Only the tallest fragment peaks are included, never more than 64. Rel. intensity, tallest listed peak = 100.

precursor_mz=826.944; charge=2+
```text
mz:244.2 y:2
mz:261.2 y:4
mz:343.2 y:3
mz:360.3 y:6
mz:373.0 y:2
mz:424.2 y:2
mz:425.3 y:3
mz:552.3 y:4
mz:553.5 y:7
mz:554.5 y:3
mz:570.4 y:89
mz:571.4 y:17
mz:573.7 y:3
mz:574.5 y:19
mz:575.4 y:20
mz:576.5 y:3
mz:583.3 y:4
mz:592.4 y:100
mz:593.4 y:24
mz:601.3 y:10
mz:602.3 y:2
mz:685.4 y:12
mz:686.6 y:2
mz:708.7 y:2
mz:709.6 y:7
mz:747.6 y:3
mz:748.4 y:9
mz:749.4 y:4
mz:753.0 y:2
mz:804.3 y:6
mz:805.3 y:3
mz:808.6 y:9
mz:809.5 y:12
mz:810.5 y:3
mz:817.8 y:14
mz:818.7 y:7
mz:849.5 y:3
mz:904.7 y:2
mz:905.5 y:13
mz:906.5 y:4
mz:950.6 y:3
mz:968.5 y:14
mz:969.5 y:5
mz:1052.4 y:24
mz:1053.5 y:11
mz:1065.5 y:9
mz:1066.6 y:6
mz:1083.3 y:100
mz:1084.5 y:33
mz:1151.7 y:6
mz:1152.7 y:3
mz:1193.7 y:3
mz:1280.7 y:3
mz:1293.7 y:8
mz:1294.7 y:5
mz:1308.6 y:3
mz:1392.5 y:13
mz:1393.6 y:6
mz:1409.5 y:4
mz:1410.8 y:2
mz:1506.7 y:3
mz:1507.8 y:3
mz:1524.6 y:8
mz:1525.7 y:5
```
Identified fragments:
1083.3,y9+
1308.6,y11+
570.4,b5+
1151.7,b10+
1280.7,b11+
1506.7,b13+
1065.5,y9-H2O+
1193.7,y10-H2O+
424.2,b4-H2O+
425.3,b4-NH3+
552.3,b5-H2O+
817.8,precursor-H2O++
571.4,b5+ isotope
1084.5,y9+ isotope
1152.7,b10+ isotope
1507.8,b13+ isotope
Top hit: MGRPQGHHLHELIK (90%)
Modifications: none
Share of listed intensity explained: 41%
Bond coverage: 5 of 13
Taxon: Saccharomyces cerevisiae
Neutral mass: 1651.873 Da
Residues whose order the peaks leave open: M1-R3, P4-Q5, G6-H10

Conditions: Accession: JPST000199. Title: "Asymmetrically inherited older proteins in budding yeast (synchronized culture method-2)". In terms of species, the sample is from Saccharomyces cerevisiae. The sample: run type: fraction series; material: mother cells; time: one synchronized cell cycle from virgin G1 cells; fraction: 3. Peptides were produced with trypsin as the protease. MS used: LTQ Orbitrap. Low-resolution MS/MS; allow 0.5 m/z on fragment masses.